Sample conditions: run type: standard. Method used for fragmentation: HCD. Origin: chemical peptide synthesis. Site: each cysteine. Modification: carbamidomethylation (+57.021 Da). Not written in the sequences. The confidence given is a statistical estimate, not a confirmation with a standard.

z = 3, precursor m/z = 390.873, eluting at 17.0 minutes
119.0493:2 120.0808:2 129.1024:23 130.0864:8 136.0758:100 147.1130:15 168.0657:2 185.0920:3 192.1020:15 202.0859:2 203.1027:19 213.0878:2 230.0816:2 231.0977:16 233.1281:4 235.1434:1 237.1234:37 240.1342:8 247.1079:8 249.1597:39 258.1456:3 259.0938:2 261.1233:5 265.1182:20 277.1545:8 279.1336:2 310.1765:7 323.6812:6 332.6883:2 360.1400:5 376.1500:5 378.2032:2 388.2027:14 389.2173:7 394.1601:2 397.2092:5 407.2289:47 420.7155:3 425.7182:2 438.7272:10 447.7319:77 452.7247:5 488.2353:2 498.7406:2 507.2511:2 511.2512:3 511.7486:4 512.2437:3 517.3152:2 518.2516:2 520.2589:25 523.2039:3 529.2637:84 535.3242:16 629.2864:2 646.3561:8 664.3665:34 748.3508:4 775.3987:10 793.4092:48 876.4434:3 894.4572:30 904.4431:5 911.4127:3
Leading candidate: IYTEEKPYK
P(correct): 0.99
Chemical formula: C55H83N11O17
Calculated mass: 1169.5968 Da
Explained intensity: 91%
Bonds covered: 8 of 8
Annotated peaks:
| m/z | ion |
|---|---|
| 136.0758 | imm(Y) |
| 529.2637 | y8++ |
| 447.7319 | y7++ |
| 793.4092 | y6 |
| 407.2289 | y3 |
| 249.1597 | a2 |
| 237.1234 | internal-YT-CO |
| 664.3665 | y5 |
| 894.4572 | y7 |
| 520.2589 | y8-H2O++ |
| 129.1024 | y1-H2O |
| 265.1182 | internal-YT |
| 203.1027 | internal-TE-CO |
| 535.3242 | y4 |
| 231.0977 | internal-TE |
| 147.1130 | y1 |
| 388.2027 | y6-H2O++ |
| 438.7272 | y7-H2O++ |
| 775.3987 | y6-H2O |
| 277.1545 | b2 |
| 130.0864 | y1-NH3 |
| 646.3561 | y5-H2O |
| 240.1342 | internal-EK-H2O |
| 247.1079 | internal-YT-H2O |
| 310.1765 | y2 |
| 389.2173 | y3-H2O |
| 323.6812 | y5-H2O++ |
| 360.1400 | internal-TEE |
| 261.1233 | internal-PY |
| 376.1500 | internal-YTE-H2O |
| 397.2092 | y6++ |
| 233.1281 | internal-PY-CO |
| 523.2039 | internal-YTEE |
| 258.1456 | internal-EK |
| 876.4434 | y7-H2O |
| 517.3152 | y4-H2O |
| 213.0878 | internal-TE-H2O |
| 332.6883 | y5++ |
| 488.2353 | internal-TEEK |
| 394.1601 | internal-YTE |
| 378.2032 | b3 |
| 259.0938 | internal-EE |